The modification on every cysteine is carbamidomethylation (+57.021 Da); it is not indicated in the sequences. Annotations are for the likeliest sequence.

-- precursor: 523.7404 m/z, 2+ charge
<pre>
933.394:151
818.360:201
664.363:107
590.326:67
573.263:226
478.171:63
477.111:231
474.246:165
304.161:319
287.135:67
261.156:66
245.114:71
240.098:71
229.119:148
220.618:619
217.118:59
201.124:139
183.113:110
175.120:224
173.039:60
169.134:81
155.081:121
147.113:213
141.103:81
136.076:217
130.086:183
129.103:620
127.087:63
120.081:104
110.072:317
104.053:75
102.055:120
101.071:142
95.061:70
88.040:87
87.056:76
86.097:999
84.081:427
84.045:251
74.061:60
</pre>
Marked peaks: 175.12 = y1, 304.16 = y2, 573.26 = y5, 287.14 = y5^2, 818.36 = y8, 933.39 = y9, 229.12 = b2, 201.12 = a2, 74.06 = imm. T, 84.05 = imm. E-H2O, 86.10 = imm. L/I, 88.04 = imm. D, 102.06 = imm. E
Candidate sequences:
#1 IDGSTPGDER (prob. 0.98)
Elemental formula: C41H67N13O19
Error: -1.3 ppm
Explained intensity: 40%
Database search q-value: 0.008
Order taken from the database: G3-T5, P6-D8

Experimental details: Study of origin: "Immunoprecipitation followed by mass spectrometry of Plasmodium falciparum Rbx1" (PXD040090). This one is from Plasmodium falciparum 3D7. Conditions of this sample: treatment: Myc-Trap immunoprecipitation; extract: anti-Myc immunoprecipitate eluate. Digested with trypsin. Fragmentation by HCD; spectra measured on Q Exactive HF.